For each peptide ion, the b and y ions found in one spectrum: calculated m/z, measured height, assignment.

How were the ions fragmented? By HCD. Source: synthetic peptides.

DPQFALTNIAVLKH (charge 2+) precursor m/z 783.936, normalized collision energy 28
156.08 1.000 <y1> / 284.17 0.085 <y2> / 341.15 0.102 <b3>
397.26 0.076 <y3> / 488.21 0.083 <b4> / 496.32 0.052 <y4>
559.25 0.201 <b5> / 567.36 0.066 <y5> / 613.87 0.036 <y11²⁺>
672.34 0.106 <b6> / 726.42 0.311 <y13²⁺> / 794.49 0.104 <y7>
895.54 0.175 <y8> / 1008.62 0.170 <y9> / 1079.66 0.191 <y10>
1226.73 0.048 <y11> / 1411.79 0.090 <b13>

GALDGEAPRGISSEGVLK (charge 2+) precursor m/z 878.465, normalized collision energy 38
129.07 0.104 <b2> / 147.11 1.000 <y1> / 242.15 0.149 <b3>
260.20 0.960 <y2> / 357.18 0.102 <b4> / 359.27 0.043 <y3>
416.29 0.222 <y4> / 543.24 0.021 <b6> / 571.83 0.024 <y11²⁺>
607.35 0.071 <y12²⁺> / 614.28 0.038 <b7> / 632.36 0.042 <y6>
700.38 0.235 <y14²⁺> / 719.39 0.037 <y7> / 867.43 0.074 <b9>
1037.54 0.097 <b11> / 1124.57 0.073 <b12> / 1142.65 0.201 <y11>
1211.60 0.038 <b13> / 1213.69 0.150 <y12> / 1340.64 0.265 <b14>
1397.67 0.625 <b15> / 1399.75 0.096 <y14> / 1496.73 0.216 <b16>
1514.78 0.086 <y15>

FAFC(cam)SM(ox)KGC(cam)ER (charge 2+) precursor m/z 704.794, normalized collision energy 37
175.12 0.353 <y1> / 219.11 1.000 <b2> / 304.16 0.095 <y2>
366.18 0.148 <b3> / 442.19 0.072 <y7²⁺> / 464.19 0.099 <y3>
521.21 0.924 <y4> / 522.21 0.303 <y8²⁺> / 526.21 0.018 <b4>
595.74 0.190 <y9²⁺> / 631.26 0.105 <y10²⁺> / 649.31 0.550 <y5>
796.34 0.124 <y6> / 883.38 0.308 <y7> / 1043.41 0.204 <y8>
1190.48 0.101 <y9>

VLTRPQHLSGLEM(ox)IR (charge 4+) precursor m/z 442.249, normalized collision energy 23
175.12 0.152 <y1> / 213.16 0.158 <b2> / 218.12 0.024 <y3²⁺>
282.64 0.022 <y4²⁺> / 288.20 0.228 <y2> / 344.87 0.026 <b9³⁺>
416.74 0.114 <b7²⁺> / 435.24 0.399 <y3> / 473.29 0.089 <b8²⁺>
516.80 0.031 <b9²⁺> / 518.61 1.000 <y13³⁺> / 545.31 0.649 <b10²⁺>
556.31 0.916 <y14³⁺> / 564.28 0.318 <y4> / 601.85 0.318 <b11²⁺>
666.38 0.194 <b12²⁺> / 734.39 0.122 <y6> / 821.42 0.142 <y7>

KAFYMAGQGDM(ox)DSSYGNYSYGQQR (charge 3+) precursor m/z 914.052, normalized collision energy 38
175.12 0.528 <y1> / 200.14 0.100 <b2> / 303.18 0.109 <y2>
347.21 0.161 <b3> / 431.24 0.155 <y3> / 488.26 0.655 <y4>
510.27 0.086 <b4> / 651.32 0.593 <y5> / 712.35 0.104 <b6>
738.35 1.000 <y6> / 897.43 0.120 <b8> / 901.42 0.459 <y7>
1015.46 0.233 <y8> / 1072.48 0.866 <y9> / 1235.54 0.190 <y10>
1322.58 0.093 <y11>

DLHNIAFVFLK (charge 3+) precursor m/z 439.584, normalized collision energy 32
147.11 0.388 <y1> / 229.12 0.009 <b2> / 240.61 0.020 <b4²⁺>
253.67 0.015 <y4²⁺> / 260.20 0.406 <y2> / 297.16 0.011 <b5²⁺>
327.20 0.010 <y5²⁺> / 366.18 0.443 <b3> / 407.27 0.590 <y3>
480.22 1.000 <b4> / 506.33 0.328 <y4> / 593.30 0.609 <b5>
653.40 0.508 <y5> / 664.34 0.251 <b6> / 724.44 0.069 <y6>
811.41 0.050 <b7> / 910.48 0.012 <b8> / 951.57 0.010 <y8>

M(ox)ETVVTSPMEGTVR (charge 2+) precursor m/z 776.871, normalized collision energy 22
175.12 0.021 <y1> / 277.09 0.342 <b2> / 378.13 0.248 <b3>
432.26 0.031 <y4> / 477.20 0.350 <b4> / 576.27 0.379 <b5>
677.32 0.158 <b6> / 764.35 0.121 <b7> / 789.39 0.534 <y7>
876.42 0.522 <y8> / 977.47 1.000 <y9> / 1076.54 0.801 <y10>
1175.61 0.219 <y11> / 1276.66 0.206 <y12>

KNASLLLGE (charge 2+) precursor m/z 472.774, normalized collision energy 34
148.06 0.557 <y1> / 205.08 1.000 <y2> / 243.15 0.040 <b2>
314.18 0.022 <b3> / 318.17 0.114 <y3> / 370.74 0.003 <b7²⁺>
401.21 0.020 <b4> / 431.25 0.010 <y4> / 514.30 0.138 <b5>
544.33 0.002 <y5> / 627.38 0.310 <b6> / 740.47 0.092 <b7>
797.49 0.023 <b8>

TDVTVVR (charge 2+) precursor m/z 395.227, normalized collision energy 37
175.12 0.662 <y1> / 217.08 0.603 <b2> / 237.66 0.002 <y4²⁺>
274.19 0.173 <y2> / 316.15 0.092 <b3> / 373.26 0.317 <y3>
417.20 0.005 <b4> / 474.30 1.000 <y4> / 573.37 0.682 <y5>
688.40 0.223 <y6>